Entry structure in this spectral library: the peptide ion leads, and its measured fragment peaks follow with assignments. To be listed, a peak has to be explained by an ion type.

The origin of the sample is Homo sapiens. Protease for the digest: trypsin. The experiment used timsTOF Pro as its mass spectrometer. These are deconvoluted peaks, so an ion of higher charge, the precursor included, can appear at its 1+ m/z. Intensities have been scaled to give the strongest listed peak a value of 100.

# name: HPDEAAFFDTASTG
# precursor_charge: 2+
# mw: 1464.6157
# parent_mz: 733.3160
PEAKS
- 375.665;5 <b7-18^2+>
- 410.172;5 <internal FFD>
- 506.710;4 <b9-18^2+>
- 532.216;6 <b5-18>
- 550.221;11 <b5>
- 621.257;16 <b6>
- 724.308;11 <precursor-18^2+>
- 750.322;11 <b7-18>
- 768.330;100 <b7>
- 915.396;32 <b8>
- 1012.404;4 <b9-18>
- 1030.427;65 <b9>
- 1113.462;50 <b10-18>
- 1131.477;45 <b10>
- 1184.503;49 <b11-18>
- 1202.514;39 <b11>
- 1271.531;33 <b12-18>
- 1289.539;7 <b12>
Estimated confidence: 0.99

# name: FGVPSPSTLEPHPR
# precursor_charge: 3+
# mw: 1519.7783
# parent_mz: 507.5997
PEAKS
- 272.166;19 <y2>
- 409.235;13 <y3>
- 425.239;12 <y7^2+>
- 617.322;13 <y5-18>
- 635.332;18 <y5>
- 748.414;77 <y6>
- 849.464;35 <y7>
- 886.463;11 <b9>
- 918.483;10 <y8-18>
- 936.493;27 <y8>
- 1033.551;100 <y9>
- 1120.568;74 <y10>
Estimated confidence: 0.99